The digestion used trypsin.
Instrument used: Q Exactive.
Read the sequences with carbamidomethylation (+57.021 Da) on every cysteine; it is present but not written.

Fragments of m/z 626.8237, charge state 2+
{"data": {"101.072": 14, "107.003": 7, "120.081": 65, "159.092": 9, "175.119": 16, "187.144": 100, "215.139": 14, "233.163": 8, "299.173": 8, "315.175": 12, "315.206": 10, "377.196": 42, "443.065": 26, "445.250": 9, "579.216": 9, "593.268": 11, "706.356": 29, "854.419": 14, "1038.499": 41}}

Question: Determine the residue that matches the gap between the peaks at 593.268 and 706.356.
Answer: Spacing 113.088 -> leucine or isoleucine (L/I), residue mass 113.084.

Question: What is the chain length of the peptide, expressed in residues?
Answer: 11 residues in total.

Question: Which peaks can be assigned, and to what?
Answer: Imm-F = 120.081; y1 = 175.119; a2 = 187.144; b2 = 215.139; int INA = 299.173; y3 = 377.196; y5 = 593.268; y6 = 706.356; y9 = 1038.499

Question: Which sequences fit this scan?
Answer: TINAFLTDMAR
Probability: 99%

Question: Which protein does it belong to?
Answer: Solute-binding protein family 3/N-terminal domain-containing protein (HMPREF9195_01310, A0AA87TET8, Treponema medium), residues 244 to 254.

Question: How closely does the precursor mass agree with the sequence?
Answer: Against the calculated m/z of 626.8214, the error is +3.7 ppm.

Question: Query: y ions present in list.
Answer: y1, y3, y5, y6 and y9.